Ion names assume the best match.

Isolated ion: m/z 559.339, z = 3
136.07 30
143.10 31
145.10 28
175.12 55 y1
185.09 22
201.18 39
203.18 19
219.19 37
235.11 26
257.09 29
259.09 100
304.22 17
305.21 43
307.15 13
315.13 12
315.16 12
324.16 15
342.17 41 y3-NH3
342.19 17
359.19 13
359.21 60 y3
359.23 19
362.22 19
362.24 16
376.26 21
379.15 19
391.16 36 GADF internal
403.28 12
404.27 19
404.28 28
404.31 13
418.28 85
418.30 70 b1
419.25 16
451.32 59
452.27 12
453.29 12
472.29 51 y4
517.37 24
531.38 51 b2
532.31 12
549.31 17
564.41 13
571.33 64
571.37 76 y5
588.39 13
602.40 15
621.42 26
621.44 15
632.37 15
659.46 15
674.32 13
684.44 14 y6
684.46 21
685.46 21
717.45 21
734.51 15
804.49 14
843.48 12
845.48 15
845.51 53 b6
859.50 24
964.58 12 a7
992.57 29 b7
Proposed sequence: (+304.21)-IIAGADFIVIPSR
Assignment confidence: 0.99
Mods: an iTRAQ 8-plex tag on the N-terminus
Molecular formula: C71[13C]7H130N19[15N]O20
Monoisotopic mass: 1674.9975 Da
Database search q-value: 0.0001
Precursor neutral mass: 1674.995 Da
Residues the ladder does not order: A3-D6, P11-S12

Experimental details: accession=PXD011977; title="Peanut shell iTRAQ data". This sample is of Arachis hypogaea origin. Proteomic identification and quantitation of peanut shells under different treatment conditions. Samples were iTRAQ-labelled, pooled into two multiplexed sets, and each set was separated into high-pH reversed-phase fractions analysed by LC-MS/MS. Recorded for this sample: run type: fraction series; material: shell; extract: high-pH reversed-phase peptide fraction; itraq channels: mixed treatment conditions. Digestion of the proteins employed trypsin. Measurements were performed with TripleTOF 5600 as the instrument.